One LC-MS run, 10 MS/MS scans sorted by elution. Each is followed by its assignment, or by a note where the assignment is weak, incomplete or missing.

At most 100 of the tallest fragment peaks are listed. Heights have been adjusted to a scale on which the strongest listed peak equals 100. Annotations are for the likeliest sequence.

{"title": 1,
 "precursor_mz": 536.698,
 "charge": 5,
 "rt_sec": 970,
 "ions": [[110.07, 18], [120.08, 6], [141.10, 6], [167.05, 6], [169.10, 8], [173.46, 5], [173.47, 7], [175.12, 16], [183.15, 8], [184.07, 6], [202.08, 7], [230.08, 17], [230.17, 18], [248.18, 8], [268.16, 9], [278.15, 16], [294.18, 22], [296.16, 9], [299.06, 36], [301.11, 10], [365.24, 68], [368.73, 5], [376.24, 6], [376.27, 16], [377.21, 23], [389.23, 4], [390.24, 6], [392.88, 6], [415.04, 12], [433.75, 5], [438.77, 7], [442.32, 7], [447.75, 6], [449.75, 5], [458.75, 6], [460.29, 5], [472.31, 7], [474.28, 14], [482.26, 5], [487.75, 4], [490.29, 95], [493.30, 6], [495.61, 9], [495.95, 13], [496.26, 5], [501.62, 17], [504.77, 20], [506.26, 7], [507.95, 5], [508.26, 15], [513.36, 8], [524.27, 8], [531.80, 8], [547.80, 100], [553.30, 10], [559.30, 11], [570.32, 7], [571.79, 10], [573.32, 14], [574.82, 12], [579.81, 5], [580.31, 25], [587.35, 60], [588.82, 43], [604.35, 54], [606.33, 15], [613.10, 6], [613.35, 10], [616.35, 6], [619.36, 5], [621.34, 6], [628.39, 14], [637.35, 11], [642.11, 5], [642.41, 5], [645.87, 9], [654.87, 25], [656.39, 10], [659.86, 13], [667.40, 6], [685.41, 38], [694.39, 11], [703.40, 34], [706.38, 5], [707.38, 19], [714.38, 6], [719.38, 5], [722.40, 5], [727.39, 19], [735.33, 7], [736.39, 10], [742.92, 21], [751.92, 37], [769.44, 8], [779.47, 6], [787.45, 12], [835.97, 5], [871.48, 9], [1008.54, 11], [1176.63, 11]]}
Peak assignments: 110.07 is immonium H; 175.12 is y1; 230.17 is tag ion; 278.15 is internal PPT-H2O; 294.18 is y5++; 296.16 is internal PPT; 377.21 is y3; 490.29 is y4; 501.62 is b10+++; 524.27 is internal PPTID; 570.32 is y5-NH3; 579.81 is y10-H2O++; 580.31 is y10-NH3++; 587.35 is y5; 588.82 is y10++; 619.36 is b7++; 637.35 is y11++; 642.41 is internal AVNK(tmt); 694.39 is b9-H2O++; 703.40 is b9++; 742.92 is b10-H2O++; 751.92 is b10++; 1176.63 is y10
Likeliest peptide: (tmt)-NDAVNK(tmt)HPAPPTIDYPLTTR selected as M+1 60%
Precursor neutral mass: 2678.454 Da (M+1 peak)

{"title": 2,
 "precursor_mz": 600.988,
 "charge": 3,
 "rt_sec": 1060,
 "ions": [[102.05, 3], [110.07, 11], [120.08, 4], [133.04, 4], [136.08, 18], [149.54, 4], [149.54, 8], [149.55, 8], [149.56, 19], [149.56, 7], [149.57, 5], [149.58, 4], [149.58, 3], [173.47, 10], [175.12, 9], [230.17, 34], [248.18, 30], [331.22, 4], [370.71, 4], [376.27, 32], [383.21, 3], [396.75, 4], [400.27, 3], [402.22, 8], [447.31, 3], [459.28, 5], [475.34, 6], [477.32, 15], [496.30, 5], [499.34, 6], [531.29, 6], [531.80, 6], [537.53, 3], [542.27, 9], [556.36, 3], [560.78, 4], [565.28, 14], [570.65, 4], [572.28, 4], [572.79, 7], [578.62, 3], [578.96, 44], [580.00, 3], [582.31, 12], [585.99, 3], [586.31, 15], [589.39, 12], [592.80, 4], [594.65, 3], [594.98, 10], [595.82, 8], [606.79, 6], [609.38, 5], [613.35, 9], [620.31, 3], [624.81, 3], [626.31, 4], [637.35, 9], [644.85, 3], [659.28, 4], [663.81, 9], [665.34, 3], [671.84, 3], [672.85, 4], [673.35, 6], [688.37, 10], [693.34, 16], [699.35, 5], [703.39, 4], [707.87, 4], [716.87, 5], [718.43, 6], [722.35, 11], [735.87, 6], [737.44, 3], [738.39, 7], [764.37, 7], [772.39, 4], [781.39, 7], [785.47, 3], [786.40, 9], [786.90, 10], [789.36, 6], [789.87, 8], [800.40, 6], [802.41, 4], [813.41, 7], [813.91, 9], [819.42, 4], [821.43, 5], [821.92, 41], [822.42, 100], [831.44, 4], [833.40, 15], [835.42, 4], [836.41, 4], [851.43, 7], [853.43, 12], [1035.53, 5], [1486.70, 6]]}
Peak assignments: 102.05 is immonium E; 133.04 is immonium C(cam); 230.17 is tag ion; 331.22 is b1; 376.27 is y1; 459.28 is b2; 475.34 is y2; 589.39 is y3; 594.98 is prec-H2O+++; 671.84 is y9++; 718.43 is y4; 735.87 is y10++; 819.42 is b5; 851.43 is y5-H2O
Likeliest peptide: (tmt)-TQC(cam)VTLEENVK(tmt) plus a sodium ion in place of a proton (+21.982 Da), site not determined 40%
Precursor neutral mass: 1799.942 Da

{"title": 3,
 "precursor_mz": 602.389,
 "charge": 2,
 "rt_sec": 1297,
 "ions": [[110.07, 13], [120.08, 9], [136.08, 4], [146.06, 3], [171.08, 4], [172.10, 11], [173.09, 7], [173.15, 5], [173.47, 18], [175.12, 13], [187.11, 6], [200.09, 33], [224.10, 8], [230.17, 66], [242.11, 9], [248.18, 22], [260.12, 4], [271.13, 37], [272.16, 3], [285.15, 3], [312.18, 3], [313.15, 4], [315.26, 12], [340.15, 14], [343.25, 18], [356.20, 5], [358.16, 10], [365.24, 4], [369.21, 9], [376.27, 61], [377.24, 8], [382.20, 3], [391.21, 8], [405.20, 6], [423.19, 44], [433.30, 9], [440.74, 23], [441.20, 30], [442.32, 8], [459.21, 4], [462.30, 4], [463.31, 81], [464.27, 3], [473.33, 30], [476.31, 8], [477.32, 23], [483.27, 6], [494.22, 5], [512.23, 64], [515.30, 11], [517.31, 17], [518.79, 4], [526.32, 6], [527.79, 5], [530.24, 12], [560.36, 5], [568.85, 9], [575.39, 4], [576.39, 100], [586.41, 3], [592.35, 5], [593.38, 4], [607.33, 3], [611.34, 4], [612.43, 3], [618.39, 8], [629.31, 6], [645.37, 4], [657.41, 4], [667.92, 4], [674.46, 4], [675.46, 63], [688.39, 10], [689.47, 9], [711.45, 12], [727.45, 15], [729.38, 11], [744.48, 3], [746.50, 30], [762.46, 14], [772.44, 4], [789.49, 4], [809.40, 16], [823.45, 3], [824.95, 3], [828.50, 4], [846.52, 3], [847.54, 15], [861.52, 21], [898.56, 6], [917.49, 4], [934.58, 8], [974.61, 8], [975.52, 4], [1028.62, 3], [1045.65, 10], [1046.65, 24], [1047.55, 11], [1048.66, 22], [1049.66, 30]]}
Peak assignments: 230.17 is tag ion; 315.26 is a1; 343.25 is b1; 376.27 is y1; 442.32 is b2; 477.32 is y2; 592.35 is y3; 593.38 is prec-H2O++; 612.43 is b4; 727.45 is b5; 762.46 is y5; 828.50 is b6; 861.52 is y6
Likeliest peptide: (tmt)-LVGLN(deam)TK(tmt) 55%
Precursor neutral mass: 1202.763 Da

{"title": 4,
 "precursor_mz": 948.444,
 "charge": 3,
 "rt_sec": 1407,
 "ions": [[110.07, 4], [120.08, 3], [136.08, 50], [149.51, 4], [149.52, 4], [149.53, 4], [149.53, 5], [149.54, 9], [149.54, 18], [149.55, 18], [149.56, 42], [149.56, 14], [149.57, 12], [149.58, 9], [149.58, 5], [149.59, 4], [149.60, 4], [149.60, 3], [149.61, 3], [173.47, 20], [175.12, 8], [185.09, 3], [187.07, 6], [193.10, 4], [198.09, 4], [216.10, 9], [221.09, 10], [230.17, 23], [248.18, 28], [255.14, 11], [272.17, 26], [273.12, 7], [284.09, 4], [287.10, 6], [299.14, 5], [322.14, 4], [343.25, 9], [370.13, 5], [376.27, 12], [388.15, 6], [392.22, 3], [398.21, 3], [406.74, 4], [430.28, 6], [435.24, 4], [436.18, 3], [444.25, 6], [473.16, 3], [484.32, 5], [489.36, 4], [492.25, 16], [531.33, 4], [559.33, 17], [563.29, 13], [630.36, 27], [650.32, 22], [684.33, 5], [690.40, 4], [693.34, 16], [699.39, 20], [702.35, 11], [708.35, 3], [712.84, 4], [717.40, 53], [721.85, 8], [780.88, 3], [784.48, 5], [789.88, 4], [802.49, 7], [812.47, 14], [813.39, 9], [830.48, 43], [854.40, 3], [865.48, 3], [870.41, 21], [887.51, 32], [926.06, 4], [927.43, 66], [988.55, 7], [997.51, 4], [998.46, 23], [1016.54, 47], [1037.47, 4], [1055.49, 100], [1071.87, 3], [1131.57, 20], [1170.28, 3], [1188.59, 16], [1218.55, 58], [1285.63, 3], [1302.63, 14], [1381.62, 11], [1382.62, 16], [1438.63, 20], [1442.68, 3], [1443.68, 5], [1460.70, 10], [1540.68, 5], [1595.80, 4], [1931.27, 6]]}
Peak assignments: 136.08 is immonium Y; 175.12 is y1; 187.07 is internal GE; 193.10 is internal GY-CO; 198.09 is internal NT-H2O; 216.10 is internal NT; 221.09 is internal GY; 230.17 is tag ion; 255.14 is y2-NH3; 272.17 is y2; 273.12 is internal GNT; 287.10 is internal N(deam)GN; 322.14 is internal TGY; 343.25 is b1; 388.15 is internal N(deam)GNT; 430.28 is b2; 435.24 is y3; 436.18 is internal NTGY; 492.25 is y4; 531.33 is a3; 559.33 is b3; 563.29 is y5; 630.36 is b4; 650.32 is y6; 699.39 is b5-H2O; 717.40 is b5; 802.49 is a6; 812.47 is b6-H2O; 813.39 is y7; 830.48 is b6; 870.41 is y8; 887.51 is b7; 927.43 is y9; 988.55 is a8; 998.46 is y10; 1016.54 is b8; 1037.47 is y11-H2O; 1055.49 is y11; 1131.57 is b9; 1188.59 is b10; 1218.55 is y12; 1302.63 is b11; 1381.62 is y13; 1382.62 is y13 isotope; 1438.63 is y14; 1443.68 is b13-NH3; 1460.70 is b13
Likeliest peptide: (tmt)-LSEASLGEN(deam)GNTGYYGAGGYSAGYPR selected as M+2 90%
Calculated monoisotopic mass: 2840.3092 Da; Matched intensity: 71%; Organism: Chaetomium thermophilum; Precursor neutral mass: 2842.310 Da (M+2 peak)

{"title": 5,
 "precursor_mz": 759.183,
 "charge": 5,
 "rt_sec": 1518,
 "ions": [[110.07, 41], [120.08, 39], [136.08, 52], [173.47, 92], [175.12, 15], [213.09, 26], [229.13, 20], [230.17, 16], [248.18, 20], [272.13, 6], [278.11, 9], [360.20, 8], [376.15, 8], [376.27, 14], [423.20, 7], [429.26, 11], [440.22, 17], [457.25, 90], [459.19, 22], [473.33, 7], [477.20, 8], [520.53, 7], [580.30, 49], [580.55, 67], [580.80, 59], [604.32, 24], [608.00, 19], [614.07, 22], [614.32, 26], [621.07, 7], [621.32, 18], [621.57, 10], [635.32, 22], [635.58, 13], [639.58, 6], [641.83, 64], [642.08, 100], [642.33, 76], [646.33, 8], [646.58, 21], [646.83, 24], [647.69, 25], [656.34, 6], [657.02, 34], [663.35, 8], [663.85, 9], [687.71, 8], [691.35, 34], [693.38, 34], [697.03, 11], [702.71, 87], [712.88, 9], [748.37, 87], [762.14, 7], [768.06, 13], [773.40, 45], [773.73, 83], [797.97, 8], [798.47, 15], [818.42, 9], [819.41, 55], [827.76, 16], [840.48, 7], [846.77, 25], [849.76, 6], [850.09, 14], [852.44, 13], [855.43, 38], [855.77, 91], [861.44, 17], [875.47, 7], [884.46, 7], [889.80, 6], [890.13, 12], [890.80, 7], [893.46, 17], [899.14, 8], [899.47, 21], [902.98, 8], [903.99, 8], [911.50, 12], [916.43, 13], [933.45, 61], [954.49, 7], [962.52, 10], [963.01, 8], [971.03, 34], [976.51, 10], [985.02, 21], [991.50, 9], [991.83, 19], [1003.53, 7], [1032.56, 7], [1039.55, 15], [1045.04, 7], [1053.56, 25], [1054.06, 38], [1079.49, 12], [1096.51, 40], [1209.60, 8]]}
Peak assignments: 110.07 is immonium H; 120.08 is immonium F; 136.08 is immonium Y; 175.12 is y1; 213.09 is internal PD; 229.13 is y4++; 230.17 is tag ion; 272.13 is y2-NH3; 278.11 is internal YN; 360.20 is y3; 376.15 is internal PDY; 429.26 is b5++; 440.22 is y4-NH3; 457.25 is y4; 477.20 is internal PDYT; 604.32 is y5; 608.00 is b13+++; 657.02 is b14+++; 691.35 is y6; 702.71 is b15+++; 748.37 is y7; 773.40 is b17+++; 773.73 is b17+++ isotope; 819.41 is y8; 827.76 is b18+++; 861.44 is b19+++; 899.14 is b20+++; 899.47 is b20+++ isotope; 902.98 is b13-NH3++; 911.50 is b13++; 916.43 is y9-NH3; 933.45 is y9; 976.51 is b14-NH3++; 985.02 is b14++; 991.50 is b22+++; 991.83 is b22+++ isotope; 1045.04 is b15-NH3++; 1053.56 is b15++; 1054.06 is b15++ isotope; 1079.49 is y10-NH3; 1096.51 is y10; 1209.60 is y11
Likeliest peptide: (tmt)-NMLIRPPREELENFHPDYTIYNAGSFPANR selected as M+1 99%
Calculated monoisotopic mass: 3789.8889 Da; Matched intensity: 48%; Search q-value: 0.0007; Organism: Chaetomium thermophilum; Precursor neutral mass: 3790.879 Da (M+1 peak)

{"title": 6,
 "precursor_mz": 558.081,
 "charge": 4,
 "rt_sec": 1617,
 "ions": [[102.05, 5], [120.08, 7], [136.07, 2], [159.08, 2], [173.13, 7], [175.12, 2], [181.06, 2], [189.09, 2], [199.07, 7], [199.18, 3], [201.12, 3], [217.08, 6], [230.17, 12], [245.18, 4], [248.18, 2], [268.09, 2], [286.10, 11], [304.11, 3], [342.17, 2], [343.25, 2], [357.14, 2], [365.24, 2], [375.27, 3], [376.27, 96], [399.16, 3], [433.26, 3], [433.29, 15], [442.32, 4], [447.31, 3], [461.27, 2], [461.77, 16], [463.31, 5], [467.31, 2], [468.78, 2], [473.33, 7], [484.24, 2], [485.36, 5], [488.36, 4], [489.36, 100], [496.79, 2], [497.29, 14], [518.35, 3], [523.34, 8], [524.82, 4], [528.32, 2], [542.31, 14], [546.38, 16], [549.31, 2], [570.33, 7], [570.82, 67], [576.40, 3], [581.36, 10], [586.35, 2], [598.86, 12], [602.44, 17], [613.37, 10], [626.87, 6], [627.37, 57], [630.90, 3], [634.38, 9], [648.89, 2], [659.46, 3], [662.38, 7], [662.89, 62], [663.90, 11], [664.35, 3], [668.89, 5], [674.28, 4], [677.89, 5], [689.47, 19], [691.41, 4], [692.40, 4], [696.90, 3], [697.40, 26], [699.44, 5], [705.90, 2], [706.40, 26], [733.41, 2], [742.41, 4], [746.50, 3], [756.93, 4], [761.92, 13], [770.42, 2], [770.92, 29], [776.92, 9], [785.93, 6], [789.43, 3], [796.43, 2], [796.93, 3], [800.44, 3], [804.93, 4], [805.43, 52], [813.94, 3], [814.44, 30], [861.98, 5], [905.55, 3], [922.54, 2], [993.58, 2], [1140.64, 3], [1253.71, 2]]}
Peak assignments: 102.05 is immonium E; 120.08 is immonium F; 136.07 is immonium Y; 159.08 is internal AS; 173.13 is internal SL-CO; 189.09 is internal SE-CO; 199.07 is internal SE-H2O; 201.12 is internal SL; 217.08 is internal SE; 230.17 is tag ion; 245.18 is y2++; 286.10 is internal SES-H2O; 304.11 is internal SES; 376.27 is y1; 461.77 is b3++; 489.36 is y2; 497.29 is b4++; 570.82 is b5++; 602.44 is y3; 627.37 is b6++; 662.89 is b7++; 689.47 is y4; 697.40 is b8-H2O++; 706.40 is b8++; 761.92 is b9-H2O++; 770.92 is b9++; 805.43 is b10-H2O++; 814.44 is b10++; 861.98 is b11-H2O++; 905.55 is y6; 922.54 is b3; 993.58 is b4; 1140.64 is b5
Likeliest peptide: (tmt)-K(tmt)YD(cam)AFIASESLIK(tmt) 75%
Precursor neutral mass: 2228.295 Da

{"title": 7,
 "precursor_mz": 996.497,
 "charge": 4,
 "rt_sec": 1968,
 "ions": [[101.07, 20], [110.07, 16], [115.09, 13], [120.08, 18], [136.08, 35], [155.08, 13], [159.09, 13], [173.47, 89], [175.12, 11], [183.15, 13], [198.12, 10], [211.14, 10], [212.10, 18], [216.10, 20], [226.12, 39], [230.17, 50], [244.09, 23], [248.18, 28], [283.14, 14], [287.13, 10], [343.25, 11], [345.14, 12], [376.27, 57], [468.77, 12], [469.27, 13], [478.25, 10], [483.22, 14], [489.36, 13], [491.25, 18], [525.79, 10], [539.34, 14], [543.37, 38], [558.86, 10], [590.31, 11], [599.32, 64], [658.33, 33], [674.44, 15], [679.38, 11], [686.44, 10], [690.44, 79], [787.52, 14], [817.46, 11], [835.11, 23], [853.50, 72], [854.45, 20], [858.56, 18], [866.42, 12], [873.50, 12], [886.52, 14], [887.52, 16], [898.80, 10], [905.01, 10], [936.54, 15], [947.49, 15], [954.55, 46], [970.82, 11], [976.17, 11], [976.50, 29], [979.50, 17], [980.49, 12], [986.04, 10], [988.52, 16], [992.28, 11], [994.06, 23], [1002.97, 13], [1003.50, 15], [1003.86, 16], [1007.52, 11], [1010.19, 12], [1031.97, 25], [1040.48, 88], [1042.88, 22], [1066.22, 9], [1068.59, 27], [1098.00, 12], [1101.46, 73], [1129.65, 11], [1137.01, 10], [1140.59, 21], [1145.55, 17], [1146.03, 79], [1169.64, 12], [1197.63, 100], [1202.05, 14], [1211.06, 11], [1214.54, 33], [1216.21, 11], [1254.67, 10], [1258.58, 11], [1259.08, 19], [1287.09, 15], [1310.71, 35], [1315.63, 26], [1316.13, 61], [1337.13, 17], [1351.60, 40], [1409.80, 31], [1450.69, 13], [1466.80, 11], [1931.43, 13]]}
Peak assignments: 101.07 is immonium Q; 110.07 is immonium H; 120.08 is immonium F; 136.08 is immonium Y; 155.08 is internal GP; 175.12 is y1; 198.12 is internal PQ-CO; 212.10 is internal PN; 216.10 is internal TN; 226.12 is internal PQ; 230.17 is tag ion; 244.09 is internal NE; 283.14 is internal GPQ; 343.25 is b1; 345.14 is internal TNE; 483.22 is internal PGVND; 491.25 is y5; 543.37 is b3; 690.44 is b4; 853.50 is b5; 936.54 is b6-H2O; 954.55 is b6; 1031.97 is y19-NH3++; 1040.48 is y19++; 1068.59 is b7; 1101.46 is y10; 1137.01 is y21-H2O++; 1146.03 is y21++; 1169.64 is a8; 1197.63 is b8; 1214.54 is y11; 1258.58 is y23++; 1259.08 is y23++ isotope; 1287.09 is y24++; 1310.71 is b9; 1351.60 is y12; 1409.80 is b10; 1466.80 is b11
Likeliest peptide: (tmt)-LSLFYTNEIVGPQPNPGVNDFVHIGC(cam)YTEGTTGR selected as M+1 99%
Calculated monoisotopic mass: 3980.9570 Da; Matched intensity: 52%; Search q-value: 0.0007; Organism: Chaetomium thermophilum; Precursor neutral mass: 3981.959 Da (M+1 peak)

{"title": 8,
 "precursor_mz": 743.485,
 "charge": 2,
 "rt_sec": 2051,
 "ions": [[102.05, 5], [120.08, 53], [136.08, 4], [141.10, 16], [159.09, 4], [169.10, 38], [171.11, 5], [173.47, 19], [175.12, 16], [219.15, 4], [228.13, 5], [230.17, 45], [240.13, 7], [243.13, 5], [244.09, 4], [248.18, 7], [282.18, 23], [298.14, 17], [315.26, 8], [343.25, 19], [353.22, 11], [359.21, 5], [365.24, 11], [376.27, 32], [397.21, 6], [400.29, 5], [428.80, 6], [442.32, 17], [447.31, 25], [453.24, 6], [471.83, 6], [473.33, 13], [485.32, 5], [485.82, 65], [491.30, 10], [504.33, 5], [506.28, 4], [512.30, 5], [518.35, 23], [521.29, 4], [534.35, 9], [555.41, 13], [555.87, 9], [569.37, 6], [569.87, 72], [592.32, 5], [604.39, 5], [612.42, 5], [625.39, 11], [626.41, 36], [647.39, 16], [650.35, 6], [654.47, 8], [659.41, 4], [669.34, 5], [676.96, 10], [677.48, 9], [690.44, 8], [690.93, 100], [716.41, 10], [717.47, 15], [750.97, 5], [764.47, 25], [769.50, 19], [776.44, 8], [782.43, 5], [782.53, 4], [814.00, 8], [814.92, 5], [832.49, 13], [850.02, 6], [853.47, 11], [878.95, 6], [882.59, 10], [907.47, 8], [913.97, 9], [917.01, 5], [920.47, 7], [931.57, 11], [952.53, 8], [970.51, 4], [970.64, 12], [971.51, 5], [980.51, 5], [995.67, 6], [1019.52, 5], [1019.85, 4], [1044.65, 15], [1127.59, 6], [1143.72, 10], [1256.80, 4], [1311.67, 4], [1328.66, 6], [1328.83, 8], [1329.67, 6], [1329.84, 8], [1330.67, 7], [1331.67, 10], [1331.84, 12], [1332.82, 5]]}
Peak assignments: 230.17 is tag ion; 315.26 is a1; 343.25 is b1; 442.32 is b2; 491.30 is y2; 555.41 is b3; 604.39 is y3; 654.47 is b4; 676.96 is b8++; 717.47 is y4; 769.50 is b5; 832.49 is y5; 882.59 is b6; 931.57 is y6; 995.67 is b7; 1044.65 is y7; 1143.72 is y8
Likeliest peptide: (tmt)-LVLVDLIK(tmt)D 99%
Calculated monoisotopic mass: 1484.9584 Da; Matched intensity: 19%; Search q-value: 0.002; Organism: Chaetomium thermophilum; Precursor neutral mass: 1484.955 Da

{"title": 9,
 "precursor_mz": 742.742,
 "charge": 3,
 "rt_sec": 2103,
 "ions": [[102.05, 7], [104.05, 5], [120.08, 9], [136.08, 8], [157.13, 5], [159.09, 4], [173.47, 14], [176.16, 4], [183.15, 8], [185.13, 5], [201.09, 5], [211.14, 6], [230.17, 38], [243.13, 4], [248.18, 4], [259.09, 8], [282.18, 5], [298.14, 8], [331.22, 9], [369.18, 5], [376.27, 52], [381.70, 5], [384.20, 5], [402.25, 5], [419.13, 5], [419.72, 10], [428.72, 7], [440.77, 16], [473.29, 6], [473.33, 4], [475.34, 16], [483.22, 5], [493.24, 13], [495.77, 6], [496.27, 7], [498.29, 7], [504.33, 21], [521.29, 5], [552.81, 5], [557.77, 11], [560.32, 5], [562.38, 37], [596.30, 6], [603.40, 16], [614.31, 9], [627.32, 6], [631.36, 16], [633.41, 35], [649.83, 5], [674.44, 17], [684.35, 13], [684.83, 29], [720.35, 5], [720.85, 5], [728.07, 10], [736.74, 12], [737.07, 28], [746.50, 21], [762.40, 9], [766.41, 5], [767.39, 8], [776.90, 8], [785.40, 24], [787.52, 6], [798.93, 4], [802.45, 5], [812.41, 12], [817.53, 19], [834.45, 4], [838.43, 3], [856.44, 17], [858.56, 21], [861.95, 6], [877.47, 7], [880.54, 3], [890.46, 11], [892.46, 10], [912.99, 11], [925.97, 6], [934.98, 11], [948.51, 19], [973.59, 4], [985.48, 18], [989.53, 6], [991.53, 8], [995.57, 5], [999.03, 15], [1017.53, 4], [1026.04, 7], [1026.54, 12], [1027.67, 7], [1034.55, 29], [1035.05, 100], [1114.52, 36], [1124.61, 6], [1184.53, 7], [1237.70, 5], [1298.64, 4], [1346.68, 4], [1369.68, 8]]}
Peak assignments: none made
Likeliest peptide: no reliable match
Precursor neutral mass: 2225.204 Da

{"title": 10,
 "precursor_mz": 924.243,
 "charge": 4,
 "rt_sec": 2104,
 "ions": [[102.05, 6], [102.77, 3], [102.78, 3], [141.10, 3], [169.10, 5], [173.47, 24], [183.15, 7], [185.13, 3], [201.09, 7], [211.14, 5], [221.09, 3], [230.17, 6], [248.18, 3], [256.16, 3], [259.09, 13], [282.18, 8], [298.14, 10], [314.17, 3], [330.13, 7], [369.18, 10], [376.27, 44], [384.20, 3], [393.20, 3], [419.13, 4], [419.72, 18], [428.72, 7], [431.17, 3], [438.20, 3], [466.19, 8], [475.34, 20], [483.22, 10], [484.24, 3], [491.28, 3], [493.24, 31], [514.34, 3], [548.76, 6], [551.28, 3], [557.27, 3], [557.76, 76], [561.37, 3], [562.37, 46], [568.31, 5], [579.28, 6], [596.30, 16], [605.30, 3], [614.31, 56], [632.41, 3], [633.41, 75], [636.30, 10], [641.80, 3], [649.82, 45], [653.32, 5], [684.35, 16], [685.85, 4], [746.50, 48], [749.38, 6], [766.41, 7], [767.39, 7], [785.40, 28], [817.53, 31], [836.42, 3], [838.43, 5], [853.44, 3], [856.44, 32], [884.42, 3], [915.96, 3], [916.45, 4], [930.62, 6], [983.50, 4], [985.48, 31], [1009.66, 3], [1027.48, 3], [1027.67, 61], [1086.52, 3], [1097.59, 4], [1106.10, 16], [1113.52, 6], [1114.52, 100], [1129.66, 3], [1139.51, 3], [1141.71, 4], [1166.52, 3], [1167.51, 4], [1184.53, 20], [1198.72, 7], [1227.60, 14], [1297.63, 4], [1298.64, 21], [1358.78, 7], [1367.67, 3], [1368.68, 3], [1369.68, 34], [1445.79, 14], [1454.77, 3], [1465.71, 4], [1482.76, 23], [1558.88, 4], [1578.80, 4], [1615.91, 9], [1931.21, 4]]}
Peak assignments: 102.05 is immonium E; 141.10 is internal PA-CO; 169.10 is internal PA; 183.15 is internal IP-CO; 185.13 is internal LA; 201.09 is internal AE; 211.14 is internal IP; 221.09 is internal GY; 230.17 is tag ion; 256.16 is internal LAA; 259.09 is internal EE; 282.18 is internal AIP; 298.14 is internal PAE; 314.17 is internal ELA; 330.13 is internal AEE; 369.18 is internal PAEA; 376.27 is y1; 419.13 is internal SC(cam)GN; 431.17 is internal TAEE; 475.34 is y2; 483.22 is internal PAEAN; 514.34 is y8++; 562.37 is y3; 596.30 is internal PAEANL; 633.41 is y4; 684.35 is b4; 746.50 is y5; 767.39 is b5-H2O; 785.40 is b5; 817.53 is y6; 838.43 is b6-H2O; 856.44 is b6; 930.62 is y7; 985.48 is b7; 1009.66 is y8-H2O; 1027.67 is y8; 1086.52 is a8; 1097.59 is y20-NH3++; 1106.10 is y20++; 1114.52 is b8; 1141.71 is y9; 1198.72 is y10; 1227.60 is b9; 1298.64 is b10; 1369.68 is b11; 1445.79 is y12; 1454.77 is y27++; 1482.76 is b12; 1558.88 is y13; 1615.91 is y14
Likeliest peptide: (tmt)-SFGYTAEELAAIPAEANLGLSC(cam)GNPLAIASVK(tmt) selected as M+1 95%
Calculated monoisotopic mass: 3691.9537 Da; Matched intensity: 66%; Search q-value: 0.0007; Organism: Chaetomium thermophilum; Precursor neutral mass: 3692.943 Da (M+1 peak)

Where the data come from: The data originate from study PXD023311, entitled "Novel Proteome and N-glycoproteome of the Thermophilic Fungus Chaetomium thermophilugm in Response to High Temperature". The origin of the sample is Thermochaetoides thermophila. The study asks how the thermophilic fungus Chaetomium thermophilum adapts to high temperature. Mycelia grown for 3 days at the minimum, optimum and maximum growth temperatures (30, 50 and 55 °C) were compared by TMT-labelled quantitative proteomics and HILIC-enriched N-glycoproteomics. Sample details: strain: CGMCC 3.17990; material: mycelium; medium: CCM medium; time: 3 days growth; temperature: 30, 50 and 55 °C mixed in one TMT set; fraction: 12. The proteins underwent trypsin digestion. Acquired on Q Exactive Plus with HCD.